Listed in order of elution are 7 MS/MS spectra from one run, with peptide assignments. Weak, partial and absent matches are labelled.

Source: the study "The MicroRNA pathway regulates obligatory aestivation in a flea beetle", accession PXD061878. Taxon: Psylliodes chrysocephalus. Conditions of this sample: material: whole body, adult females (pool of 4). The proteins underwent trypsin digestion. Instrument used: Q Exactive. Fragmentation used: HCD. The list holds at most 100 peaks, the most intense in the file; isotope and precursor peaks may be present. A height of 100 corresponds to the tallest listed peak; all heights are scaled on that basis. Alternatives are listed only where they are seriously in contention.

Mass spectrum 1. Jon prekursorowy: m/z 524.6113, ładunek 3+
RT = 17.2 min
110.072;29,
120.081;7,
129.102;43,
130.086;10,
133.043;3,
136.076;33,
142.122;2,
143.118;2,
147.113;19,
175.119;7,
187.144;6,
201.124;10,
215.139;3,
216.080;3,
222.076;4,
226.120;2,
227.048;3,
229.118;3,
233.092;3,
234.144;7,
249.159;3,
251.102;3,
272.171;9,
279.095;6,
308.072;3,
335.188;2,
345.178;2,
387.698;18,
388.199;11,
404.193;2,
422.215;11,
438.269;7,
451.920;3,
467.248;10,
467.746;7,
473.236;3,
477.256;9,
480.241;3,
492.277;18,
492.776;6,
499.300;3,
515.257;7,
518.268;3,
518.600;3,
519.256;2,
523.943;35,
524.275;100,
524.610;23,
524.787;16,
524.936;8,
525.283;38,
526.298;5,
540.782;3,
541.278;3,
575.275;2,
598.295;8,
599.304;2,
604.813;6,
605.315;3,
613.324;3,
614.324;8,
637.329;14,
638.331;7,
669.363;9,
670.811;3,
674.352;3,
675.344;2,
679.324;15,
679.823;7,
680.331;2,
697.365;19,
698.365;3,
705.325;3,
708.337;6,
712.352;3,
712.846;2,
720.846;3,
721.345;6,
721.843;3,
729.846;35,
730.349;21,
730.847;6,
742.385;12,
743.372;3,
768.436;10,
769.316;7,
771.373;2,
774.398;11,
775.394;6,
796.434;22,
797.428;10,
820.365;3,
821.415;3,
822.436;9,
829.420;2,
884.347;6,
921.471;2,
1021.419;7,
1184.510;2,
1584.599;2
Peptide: TDRPAGVVHFQQSK at M+2, firm, 99%
Interpreted peaks: 524.275 is prec+++ M+1, 129.102 is y1-H2O, 523.943 is prec+++, 110.072 is H immonium, 524.610 is prec+++ M+2, 796.434 is b8, 697.365 is b7, 147.113 is y1, 387.698 is y6++, 637.329 is y5, 774.398 is y6, 388.199 is y6++ M+1, 467.248 is b9++, 130.086 is y1-NH3, 768.436 is a8, 669.363 is a7, 598.295 is b6, 467.746 is b9++ M+1, 638.331 is y5 M+1, 234.144 is y2, 120.081 is F immonium, 775.394 is y6 M+1, 604.813 is b11++, 540.782 is b10++, 605.315 is b11++ M+1, 712.352 is b13++, 451.920 is y12+++, 541.278 is b10++ M+1, 698.365 is b7 M+1, 473.236 is y4-NH3, 518.600 is prec-NH3+++ M+1, 518.268 is prec-NH3+++, 599.304 is b6 M+1, 404.193 is internal FQQ, 345.178 is y3-NH3, 226.120 is internal PAG

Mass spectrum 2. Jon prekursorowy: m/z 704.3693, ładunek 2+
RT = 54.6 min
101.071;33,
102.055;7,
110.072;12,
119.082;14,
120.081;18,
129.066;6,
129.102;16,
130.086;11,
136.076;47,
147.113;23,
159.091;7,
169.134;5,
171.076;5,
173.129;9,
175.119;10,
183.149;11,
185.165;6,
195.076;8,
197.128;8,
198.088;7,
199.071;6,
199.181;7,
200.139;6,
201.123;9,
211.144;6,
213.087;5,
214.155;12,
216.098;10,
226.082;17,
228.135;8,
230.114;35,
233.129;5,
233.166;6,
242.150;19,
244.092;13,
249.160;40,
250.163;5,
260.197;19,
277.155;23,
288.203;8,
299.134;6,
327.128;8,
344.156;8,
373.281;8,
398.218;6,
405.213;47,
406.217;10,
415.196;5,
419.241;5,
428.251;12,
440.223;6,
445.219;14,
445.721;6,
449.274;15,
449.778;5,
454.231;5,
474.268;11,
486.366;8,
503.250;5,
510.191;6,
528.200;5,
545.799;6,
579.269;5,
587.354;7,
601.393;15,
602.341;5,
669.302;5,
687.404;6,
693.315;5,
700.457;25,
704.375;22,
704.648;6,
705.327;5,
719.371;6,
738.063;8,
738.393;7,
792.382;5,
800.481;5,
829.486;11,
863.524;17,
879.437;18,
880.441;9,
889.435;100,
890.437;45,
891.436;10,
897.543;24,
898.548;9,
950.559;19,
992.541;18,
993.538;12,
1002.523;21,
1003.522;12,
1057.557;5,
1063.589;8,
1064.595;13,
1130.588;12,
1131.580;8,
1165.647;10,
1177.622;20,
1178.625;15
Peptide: TQNAYELLGELR at M+1, firm, 99%
Interpreted peaks: 136.076 is Y immonium, 230.114 is b2, 101.071 is Q immonium, 1177.622 is y10, 992.541 is y8, 1178.625 is y10 M+1, 1064.595 is y9 M+1, 993.538 is y8 M+1, 829.486 is y7, 474.268 is y4, 175.119 is y1, 1063.589 is y9, 288.203 is y2, 327.128 is b3-NH3, 344.156 is b3, 587.354 is y5, 102.055 is E immonium, 415.196 is b4, 213.087 is b2-NH3

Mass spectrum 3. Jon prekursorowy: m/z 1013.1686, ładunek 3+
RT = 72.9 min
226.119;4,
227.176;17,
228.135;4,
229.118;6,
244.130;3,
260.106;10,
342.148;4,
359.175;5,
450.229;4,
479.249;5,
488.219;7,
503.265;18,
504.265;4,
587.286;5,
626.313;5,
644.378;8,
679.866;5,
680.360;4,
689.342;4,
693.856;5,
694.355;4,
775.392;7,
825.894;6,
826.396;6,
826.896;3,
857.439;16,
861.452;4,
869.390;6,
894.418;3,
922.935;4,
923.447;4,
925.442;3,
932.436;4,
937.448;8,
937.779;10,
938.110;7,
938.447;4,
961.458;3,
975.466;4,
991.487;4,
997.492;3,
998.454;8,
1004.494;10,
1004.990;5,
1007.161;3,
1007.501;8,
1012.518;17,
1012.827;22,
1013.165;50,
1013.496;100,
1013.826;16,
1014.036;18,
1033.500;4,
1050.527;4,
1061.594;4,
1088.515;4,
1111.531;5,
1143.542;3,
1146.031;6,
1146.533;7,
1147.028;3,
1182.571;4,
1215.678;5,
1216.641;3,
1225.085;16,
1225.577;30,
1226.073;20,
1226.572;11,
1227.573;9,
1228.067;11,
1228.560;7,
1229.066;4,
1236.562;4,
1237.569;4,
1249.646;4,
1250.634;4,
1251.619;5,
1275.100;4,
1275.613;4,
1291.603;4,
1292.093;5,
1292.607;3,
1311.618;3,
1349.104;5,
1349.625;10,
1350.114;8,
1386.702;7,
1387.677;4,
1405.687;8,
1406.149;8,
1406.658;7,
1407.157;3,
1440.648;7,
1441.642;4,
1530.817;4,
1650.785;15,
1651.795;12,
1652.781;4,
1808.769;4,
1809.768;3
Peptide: LIIDKYDSMIGHPIEEAIENEFSGSTK at M+1, firm, 99%
Interpreted peaks: 1013.496 is prec+++ M+2, 1013.165 is prec+++ M+1, 1012.827 is prec+++, 227.176 is b2, 1013.826 is prec+++ M+3, 1650.785 is y15, 1651.795 is y15 M+1, 937.779 is y25+++ M+1, 998.454 is y9, 937.448 is y25+++, 1405.687 is y25++, 1007.501 is prec-NH3+++ M+1, 1386.702 is b12, 1440.648 is y13, 1146.533 is y21++ M+1, 938.110 is y25+++ M+2, 826.396 is y15++ M+1, 825.894 is y15++, 869.390 is y8, 1146.031 is y21++, 693.856 is b12++, 1111.531 is y10, 1349.104 is y24++, 479.249 is y5, 626.313 is y6, 1182.571 is y11, 922.935 is y17++, 1249.646 is b11, 938.447 is y25+++ M+3, 1088.515 is y20++, 1441.642 is y13 M+1, 694.355 is b12++ M+1, 1291.603 is y23++, 1311.618 is y12, 1147.028 is y21++ M+2, 1007.161 is prec-NH3+++, 826.896 is y15++ M+2, 894.418 is y16++

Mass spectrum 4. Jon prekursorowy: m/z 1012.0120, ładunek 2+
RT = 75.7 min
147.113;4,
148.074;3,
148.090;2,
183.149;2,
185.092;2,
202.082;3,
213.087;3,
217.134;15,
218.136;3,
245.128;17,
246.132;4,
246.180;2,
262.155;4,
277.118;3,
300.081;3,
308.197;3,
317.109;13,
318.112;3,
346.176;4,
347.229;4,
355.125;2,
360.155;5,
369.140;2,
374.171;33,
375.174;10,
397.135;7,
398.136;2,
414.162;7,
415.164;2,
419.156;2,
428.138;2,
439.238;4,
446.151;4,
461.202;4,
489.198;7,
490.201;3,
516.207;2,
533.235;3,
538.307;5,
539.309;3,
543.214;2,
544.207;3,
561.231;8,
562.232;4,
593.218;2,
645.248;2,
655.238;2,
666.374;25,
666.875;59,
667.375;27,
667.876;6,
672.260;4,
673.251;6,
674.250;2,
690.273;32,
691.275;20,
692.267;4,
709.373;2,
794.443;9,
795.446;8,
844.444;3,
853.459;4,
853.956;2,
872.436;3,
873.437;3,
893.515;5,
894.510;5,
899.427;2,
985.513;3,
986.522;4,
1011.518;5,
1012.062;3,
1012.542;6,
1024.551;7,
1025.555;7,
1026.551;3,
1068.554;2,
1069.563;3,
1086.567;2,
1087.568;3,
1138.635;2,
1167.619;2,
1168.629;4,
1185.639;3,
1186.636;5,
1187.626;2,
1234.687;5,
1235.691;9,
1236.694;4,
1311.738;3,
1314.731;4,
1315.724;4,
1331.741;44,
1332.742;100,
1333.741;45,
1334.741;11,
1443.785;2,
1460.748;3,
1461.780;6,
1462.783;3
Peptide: SNDPFEPPIMVGNYLTVK at M+2, firm, 99%
Interpreted peaks: 1332.742 is y12 M+1, 666.875 is y12++ M+1, 1333.741 is y12 M+2, 1331.741 is y12, 374.171 is internal PFE, 690.273 is b6, 667.375 is y12++ M+2, 666.374 is y12++, 691.275 is b6 M+1, 317.109 is b3, 1334.741 is y12 M+3, 375.174 is internal PFE M+1, 1235.691 is y11 M+1, 794.443 is y7, 561.231 is b5, 795.446 is y7 M+1, 489.198 is internal DPFE, 414.162 is b4, 397.135 is b4-NH3, 1024.551 is y9, 1025.555 is y9 M+1, 667.876 is y12++ M+3, 673.251 is b6-NH3, 538.307 is internal PPIMV, 1234.687 is y11, 360.155 is internal DPF, 893.515 is y8, 439.238 is internal PPIM, 672.260 is b6-H2O, 562.232 is b5 M+1, 347.229 is y3, 1236.694 is y11 M+2, 147.113 is y1, 308.197 is internal PPI, 533.235 is a5, 202.082 is b2, 490.201 is internal DPFE M+1, 544.207 is b5-NH3, 1026.551 is y9 M+2, 539.309 is internal PPIMV M+1, 300.081 is b3-NH3, 318.112 is b3 M+1, 844.444 is y15-NH3++, 674.250 is b6-NH3 M+1, 246.180 is y2, 415.164 is b4 M+1, 398.136 is b4-NH3 M+1

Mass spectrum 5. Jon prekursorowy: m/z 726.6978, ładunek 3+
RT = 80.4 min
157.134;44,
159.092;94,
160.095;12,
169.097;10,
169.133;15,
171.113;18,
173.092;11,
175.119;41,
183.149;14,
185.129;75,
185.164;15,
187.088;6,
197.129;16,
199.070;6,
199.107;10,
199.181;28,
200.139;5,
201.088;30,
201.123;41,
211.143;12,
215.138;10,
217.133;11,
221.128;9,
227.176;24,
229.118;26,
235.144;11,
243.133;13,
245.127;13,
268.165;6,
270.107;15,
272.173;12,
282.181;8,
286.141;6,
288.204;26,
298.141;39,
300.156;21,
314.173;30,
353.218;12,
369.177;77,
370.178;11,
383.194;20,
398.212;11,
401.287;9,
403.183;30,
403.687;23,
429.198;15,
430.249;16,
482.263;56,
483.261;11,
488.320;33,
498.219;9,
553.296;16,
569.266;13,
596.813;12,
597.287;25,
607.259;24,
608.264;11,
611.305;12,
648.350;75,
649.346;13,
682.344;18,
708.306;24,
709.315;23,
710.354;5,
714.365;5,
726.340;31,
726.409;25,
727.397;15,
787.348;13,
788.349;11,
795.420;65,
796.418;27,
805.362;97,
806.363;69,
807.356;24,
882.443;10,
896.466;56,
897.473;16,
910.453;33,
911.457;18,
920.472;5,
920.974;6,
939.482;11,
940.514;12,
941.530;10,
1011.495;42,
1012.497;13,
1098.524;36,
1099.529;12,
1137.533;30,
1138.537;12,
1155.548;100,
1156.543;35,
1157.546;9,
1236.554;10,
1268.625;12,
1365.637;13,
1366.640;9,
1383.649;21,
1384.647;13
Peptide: ILVGDSLLEPFWPTGSGC[Carbamidomethyl]AR at M+3, fair, 80%; else another sequence or form, speculative, 20%
Interpreted peaks: 805.362 is y8, 159.092 is W immonium, 806.363 is y8 M+1, 175.119 is y1, 403.183 is y8++, 199.181 is a2, 607.259 is y6, 708.306 is y7, 227.176 is b2, 403.687 is y8++ M+1, 709.315 is y7 M+1, 787.348 is y8-H2O, 160.095 is W immonium M+1, 608.264 is y6 M+1, 788.349 is y8-H2O M+1

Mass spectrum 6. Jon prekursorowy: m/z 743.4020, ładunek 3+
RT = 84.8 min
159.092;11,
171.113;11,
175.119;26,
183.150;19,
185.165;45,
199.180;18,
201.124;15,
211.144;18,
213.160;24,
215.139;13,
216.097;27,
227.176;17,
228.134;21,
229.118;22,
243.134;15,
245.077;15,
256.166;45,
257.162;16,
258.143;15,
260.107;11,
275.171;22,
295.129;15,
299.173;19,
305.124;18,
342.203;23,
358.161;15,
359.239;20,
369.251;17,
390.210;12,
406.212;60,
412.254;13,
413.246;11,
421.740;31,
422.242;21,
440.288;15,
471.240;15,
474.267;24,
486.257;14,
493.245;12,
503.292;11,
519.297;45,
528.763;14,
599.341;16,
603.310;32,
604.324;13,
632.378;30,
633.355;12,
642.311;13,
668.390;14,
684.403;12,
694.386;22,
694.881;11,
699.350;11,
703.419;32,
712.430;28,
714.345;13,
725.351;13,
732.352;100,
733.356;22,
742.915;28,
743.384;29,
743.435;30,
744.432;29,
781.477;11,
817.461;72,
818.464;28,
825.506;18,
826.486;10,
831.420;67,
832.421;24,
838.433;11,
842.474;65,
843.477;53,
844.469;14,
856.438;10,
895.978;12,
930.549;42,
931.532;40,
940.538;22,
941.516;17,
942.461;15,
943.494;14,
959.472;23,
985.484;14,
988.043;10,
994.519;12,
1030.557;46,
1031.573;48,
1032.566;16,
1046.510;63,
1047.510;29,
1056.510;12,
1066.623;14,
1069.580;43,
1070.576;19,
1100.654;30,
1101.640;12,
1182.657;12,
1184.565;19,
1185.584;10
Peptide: VLDDAQTIEAAGLLNAIIMQK at M+1, firm, 99%
Interpreted peaks: 817.461 is y7, 406.212 is y3, 519.297 is y4, 185.165 is a2, 930.549 is y8, 703.419 is y6, 1100.654 is y10, 632.378 is y5, 818.464 is y7 M+1, 213.160 is b2, 275.171 is y2, 299.173 is internal LNA, 1184.565 is b12, 941.516 is y18-H2O++, 257.162 is y2-H2O, 258.143 is y2-NH3, 985.484 is b9, 642.311 is b6, 412.254 is internal LLNA, 725.351 is b7-H2O, 1056.510 is b10, 838.433 is b8-H2O, 856.438 is b8

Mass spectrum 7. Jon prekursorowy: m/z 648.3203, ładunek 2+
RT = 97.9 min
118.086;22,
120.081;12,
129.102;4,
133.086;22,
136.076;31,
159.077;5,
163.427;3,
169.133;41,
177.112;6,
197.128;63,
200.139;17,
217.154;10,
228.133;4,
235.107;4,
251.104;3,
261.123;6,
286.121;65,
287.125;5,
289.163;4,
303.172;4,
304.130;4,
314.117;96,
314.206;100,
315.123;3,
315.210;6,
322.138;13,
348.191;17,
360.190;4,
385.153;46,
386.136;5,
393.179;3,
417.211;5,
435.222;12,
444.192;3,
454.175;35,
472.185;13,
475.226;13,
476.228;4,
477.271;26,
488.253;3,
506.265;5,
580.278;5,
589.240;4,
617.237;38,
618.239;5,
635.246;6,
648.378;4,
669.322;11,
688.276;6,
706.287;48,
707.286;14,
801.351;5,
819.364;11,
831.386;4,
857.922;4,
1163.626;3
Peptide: C[Pyro-carbamidomethyl]GIASYALYPVV, fair, 70%; else another sequence or form, speculative, 30%
Interpreted peaks: 314.206 is y3, 314.117 is b3, 286.121 is a3, 197.128 is internal PV, 706.287 is b7, 385.153 is b4, 169.133 is internal PV-CO, 617.237 is b6-H2O, 454.175 is b5-H2O, 136.076 is Y immonium, 477.271 is y4, 118.086 is y1, 348.191 is internal YAL, 707.286 is b7 M+1, 322.138 is internal ASY, 472.185 is b5, 435.222 is internal IASY, 819.364 is b8, 217.154 is y2, 315.210 is y3 M+1, 261.123 is internal YP, 635.246 is b6, 688.276 is b7-H2O, 801.351 is b8-H2O, 159.077 is internal AS, 287.125 is a3 M+1, 618.239 is b6-H2O M+1, 360.190 is internal YPV, 235.107 is internal YA, 304.130 is internal ASY-H2O, 251.104 is internal SY, 393.179 is internal ASYA, 315.123 is b3 M+1, 444.192 is a5